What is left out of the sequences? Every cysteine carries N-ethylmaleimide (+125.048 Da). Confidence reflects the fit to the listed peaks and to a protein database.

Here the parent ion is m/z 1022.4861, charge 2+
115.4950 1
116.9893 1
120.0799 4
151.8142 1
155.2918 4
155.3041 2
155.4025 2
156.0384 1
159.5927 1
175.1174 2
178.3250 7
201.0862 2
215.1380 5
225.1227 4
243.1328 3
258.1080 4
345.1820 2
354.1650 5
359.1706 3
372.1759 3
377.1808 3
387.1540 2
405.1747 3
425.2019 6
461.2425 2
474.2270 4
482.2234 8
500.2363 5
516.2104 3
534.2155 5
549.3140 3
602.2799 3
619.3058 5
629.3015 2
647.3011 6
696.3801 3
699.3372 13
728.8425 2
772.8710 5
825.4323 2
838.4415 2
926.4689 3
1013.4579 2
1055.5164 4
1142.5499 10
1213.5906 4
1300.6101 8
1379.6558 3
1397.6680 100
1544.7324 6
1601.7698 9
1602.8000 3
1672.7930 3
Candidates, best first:
1. EIEAGFPSASETEFAW[Trp->Kynurenin]IR (85%)
2. another sequence or form (15%)
Formula: C92H134N22O31
Monoisotopic mass: 2042.9585 Da
Precursor mass error: -0.4 ppm
Cleavages seen: 14 of 17
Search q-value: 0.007
Observed mass: 2042.958 Da
Stretches of unproven order: E1-I2, A15-I17
Labelled peaks:
115.4950 1 ?
116.9893 1 ?
120.0799 4 imm F
151.8142 1 ?
155.2918 4 ?
155.3041 2 ?
155.4025 2 ?
156.0384 1 ?
159.5927 1 ?
175.1174 2 y1
178.3250 7 ?
201.0862 2 internal-EA
215.1380 5 a2
225.1227 4 b2-H2O
243.1328 3 b2
258.1080 4 internal-EAG
345.1820 2 ?
354.1650 5 b3-H2O
359.1706 3 ?
372.1759 3 b3
377.1808 3 ?
387.1540 2 ?
405.1747 3 internal-EAGF
425.2019 6 b4-H2O
461.2425 2 y3-NH3
474.2270 4 ?
482.2234 8 b5-H2O
500.2363 5 b5
516.2104 3 ?
534.2155 5 ?
549.3140 3 y4
602.2799 3 ?
619.3058 5 a6
629.3015 2 b6-H2O
647.3011 6 b6
696.3801 3 y5
699.3372 13 y12 2+
728.8425 2 ?
772.8710 5 y13 2+
825.4323 2 y6
838.4415 2 ?
926.4689 3 y7
1013.4579 2 ?
1055.5164 4 y8
1142.5499 10 y9
1213.5906 4 y10
1300.6101 8 y11
1379.6558 3 y12-H2O
1397.6680 100 y12
1544.7324 6 y13
1601.7698 9 y14
1602.8000 3 ?
1672.7930 3 y15

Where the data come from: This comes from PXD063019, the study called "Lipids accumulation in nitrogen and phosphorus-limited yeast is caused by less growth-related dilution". Species listed for the study: Yarrowia lipolytica and Rhodotorula toruloides. Proteins were subjected to digestion with trypsin. Fragmented using HCD.